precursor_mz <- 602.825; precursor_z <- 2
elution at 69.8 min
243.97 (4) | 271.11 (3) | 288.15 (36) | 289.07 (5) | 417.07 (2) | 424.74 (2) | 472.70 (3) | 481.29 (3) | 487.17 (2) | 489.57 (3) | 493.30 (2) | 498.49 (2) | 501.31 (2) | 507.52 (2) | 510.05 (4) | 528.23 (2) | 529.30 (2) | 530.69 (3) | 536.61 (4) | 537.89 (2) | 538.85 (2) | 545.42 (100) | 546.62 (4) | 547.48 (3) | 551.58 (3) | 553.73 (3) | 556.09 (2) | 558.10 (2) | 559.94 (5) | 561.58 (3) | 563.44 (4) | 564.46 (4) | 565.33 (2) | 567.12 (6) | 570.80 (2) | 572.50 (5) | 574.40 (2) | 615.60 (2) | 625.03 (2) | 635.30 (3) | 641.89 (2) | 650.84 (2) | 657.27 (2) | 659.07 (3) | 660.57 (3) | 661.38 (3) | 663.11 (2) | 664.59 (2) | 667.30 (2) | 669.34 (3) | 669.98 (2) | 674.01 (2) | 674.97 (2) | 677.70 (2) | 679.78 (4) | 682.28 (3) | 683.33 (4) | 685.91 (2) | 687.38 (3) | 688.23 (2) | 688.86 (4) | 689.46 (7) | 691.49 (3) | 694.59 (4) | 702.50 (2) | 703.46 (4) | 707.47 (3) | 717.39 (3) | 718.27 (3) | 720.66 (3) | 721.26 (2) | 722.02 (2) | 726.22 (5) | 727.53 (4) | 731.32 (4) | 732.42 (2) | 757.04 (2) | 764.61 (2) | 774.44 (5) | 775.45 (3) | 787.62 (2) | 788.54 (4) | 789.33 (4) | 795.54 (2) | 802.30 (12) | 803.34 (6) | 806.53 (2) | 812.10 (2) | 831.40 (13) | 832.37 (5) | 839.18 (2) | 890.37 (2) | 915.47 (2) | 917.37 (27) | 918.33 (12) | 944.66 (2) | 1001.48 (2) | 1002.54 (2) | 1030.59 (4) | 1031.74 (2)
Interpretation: DAGLGARFELR
How sure: 0.99
Elemental formula: C52H85N17O16
Protein match: Phosphoribosylformylglycinamidine synthase (ade3, O14228)
Protein's organism: Schizosaccharomyces pombe
Neutral mass: 1203.635 Da
Residues the ladder does not order: A2-R7
Explained peaks: y2 288.15; y4 564.46; y10++ 545.42; b8 788.54; b9 917.37; b10 1030.59; y5-NH3 703.46; y7-NH3 831.40; y7-NH3 M+1 832.37; b9 M+1 918.33; b10 M+1 1031.74

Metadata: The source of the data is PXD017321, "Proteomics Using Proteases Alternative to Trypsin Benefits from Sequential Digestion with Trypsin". This one is from Schizosaccharomyces pombe OY26. The sample: strain: oy26; material: whole cell lysate; extract: in-gel digest with AspN. Digestion was done with Asp-N. Fragmentation by CID; spectra measured on LTQ Orbitrap Elite. The fragment scans are low resolution (about ±0.5 m/z).